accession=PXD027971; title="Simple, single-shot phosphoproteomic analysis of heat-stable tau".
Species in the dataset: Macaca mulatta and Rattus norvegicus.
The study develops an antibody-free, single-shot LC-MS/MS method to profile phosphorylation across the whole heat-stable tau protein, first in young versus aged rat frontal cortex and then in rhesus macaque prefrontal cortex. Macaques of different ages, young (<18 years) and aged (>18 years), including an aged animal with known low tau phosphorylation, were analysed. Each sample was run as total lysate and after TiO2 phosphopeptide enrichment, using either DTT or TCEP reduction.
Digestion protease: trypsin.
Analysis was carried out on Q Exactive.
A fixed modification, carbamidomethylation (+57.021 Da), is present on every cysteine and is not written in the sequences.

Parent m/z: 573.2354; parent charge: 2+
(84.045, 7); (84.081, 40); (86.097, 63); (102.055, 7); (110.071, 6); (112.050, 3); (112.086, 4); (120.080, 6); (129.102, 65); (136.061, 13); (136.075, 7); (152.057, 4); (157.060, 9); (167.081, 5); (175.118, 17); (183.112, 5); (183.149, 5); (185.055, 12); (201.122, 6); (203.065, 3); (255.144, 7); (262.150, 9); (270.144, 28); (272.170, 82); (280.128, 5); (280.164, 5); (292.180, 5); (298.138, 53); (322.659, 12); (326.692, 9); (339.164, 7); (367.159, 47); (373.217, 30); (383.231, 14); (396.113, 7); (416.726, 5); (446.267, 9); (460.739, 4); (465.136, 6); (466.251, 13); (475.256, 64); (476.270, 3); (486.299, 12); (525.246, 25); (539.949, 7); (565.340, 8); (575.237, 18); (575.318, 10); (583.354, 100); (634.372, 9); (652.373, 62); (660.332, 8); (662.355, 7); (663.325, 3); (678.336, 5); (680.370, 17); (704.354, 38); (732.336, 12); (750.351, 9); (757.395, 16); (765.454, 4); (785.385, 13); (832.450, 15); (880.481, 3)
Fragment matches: 175.12 = y1 +R; 272.17 = y2 +P; 373.22 = y3 +T; 486.30 = y4 +L; 583.35 = y5 +P; 292.18 = y5++; 750.35 = y6 +S[Phospho]; 396.11 = b3 +S[Phospho]DI; 255.14 = y2-NH3; 565.34 = y5-H2O; 652.37 = y6-H3PO4; 732.34 = y6-H2O; 326.69 = y6-H3PO4++; 765.45 = y7-H3PO4; 383.23 = y7-H3PO4++; 880.48 = y8-H3PO4; 185.06 = b2-H3PO4; 298.14 = b3-H3PO4; 465.14 = b4-H3PO4; 86.10 = immonium L/I; 112.09 = immonium R-NH3
Proposed peptide: S[Phospho]DIS[Phospho]PLTPR
Conf.: firm
PTMs: phosphorylation on S1 and phosphorylation on S4 | Mass error: -0.4 ppm | Share of listed intensity explained: 47% | Precursor neutral mass: 1144.456 Da